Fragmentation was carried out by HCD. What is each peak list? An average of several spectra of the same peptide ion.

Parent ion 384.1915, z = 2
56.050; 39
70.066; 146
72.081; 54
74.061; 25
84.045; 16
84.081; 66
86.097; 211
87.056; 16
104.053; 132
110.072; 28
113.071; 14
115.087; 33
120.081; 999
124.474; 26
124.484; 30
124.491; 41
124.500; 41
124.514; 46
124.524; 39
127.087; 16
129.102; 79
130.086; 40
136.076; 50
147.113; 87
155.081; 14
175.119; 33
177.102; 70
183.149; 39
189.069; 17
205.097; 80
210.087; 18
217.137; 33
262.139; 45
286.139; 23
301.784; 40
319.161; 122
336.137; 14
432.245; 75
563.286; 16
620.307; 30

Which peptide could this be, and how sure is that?
FGMLGDK [99%]

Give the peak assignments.
84.08 is Imm-K-NH3, 86.10 is Imm-L/I, 104.05 is Imm-M, 120.08 is Imm-F, 129.10 is y1-H2O, 130.09 is y1-NH3, 147.11 is y1, 177.10 is a2, 189.07 is GM internal, 205.10 is b2, 262.14 is y2, 286.14 is LGD internal, 319.16 is y3, 336.14 is b3, 432.25 is y4, 563.29 is y5, 620.31 is y6

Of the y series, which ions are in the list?
y1, y2, y3, y4, y5 and y6.

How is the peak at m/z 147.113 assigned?
It is y1 at m/z 147.113: the last residue (K), charge 1+.

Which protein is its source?
Proline/betaine transporter (proP, P0C0L7), residues 86 to 92.

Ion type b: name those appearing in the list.
b2 and b3.